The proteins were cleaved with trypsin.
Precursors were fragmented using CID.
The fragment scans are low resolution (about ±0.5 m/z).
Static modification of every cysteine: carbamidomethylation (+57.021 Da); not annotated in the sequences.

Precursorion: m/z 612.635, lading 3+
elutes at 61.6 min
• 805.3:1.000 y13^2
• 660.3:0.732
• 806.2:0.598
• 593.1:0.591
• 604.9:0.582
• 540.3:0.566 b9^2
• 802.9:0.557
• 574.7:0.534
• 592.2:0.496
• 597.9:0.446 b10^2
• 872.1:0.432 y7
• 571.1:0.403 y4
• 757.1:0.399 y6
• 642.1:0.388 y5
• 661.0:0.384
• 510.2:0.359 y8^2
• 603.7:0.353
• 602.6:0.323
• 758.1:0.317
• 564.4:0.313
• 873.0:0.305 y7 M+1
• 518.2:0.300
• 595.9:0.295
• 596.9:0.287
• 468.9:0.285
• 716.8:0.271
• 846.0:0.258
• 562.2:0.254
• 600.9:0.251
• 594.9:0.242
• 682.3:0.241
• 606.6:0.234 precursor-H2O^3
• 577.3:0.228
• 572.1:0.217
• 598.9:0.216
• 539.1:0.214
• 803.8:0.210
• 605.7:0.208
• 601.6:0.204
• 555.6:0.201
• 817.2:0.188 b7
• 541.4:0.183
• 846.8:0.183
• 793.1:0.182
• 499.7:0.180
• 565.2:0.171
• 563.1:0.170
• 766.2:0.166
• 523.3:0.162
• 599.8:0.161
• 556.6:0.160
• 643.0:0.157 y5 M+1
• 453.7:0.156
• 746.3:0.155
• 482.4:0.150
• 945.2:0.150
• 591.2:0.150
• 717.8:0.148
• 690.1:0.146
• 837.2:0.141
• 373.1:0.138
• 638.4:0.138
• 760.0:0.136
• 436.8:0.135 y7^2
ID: LLKEEFGFDDAFNYK
Probability: 99%
Molecular formula: C87H122N18O26 | Theoretical neutral mass: 1834.8778 Da | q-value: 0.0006 | Observed mass: 1834.883 Da | Residues whose order the peaks leave open: K3-G7, F12-K15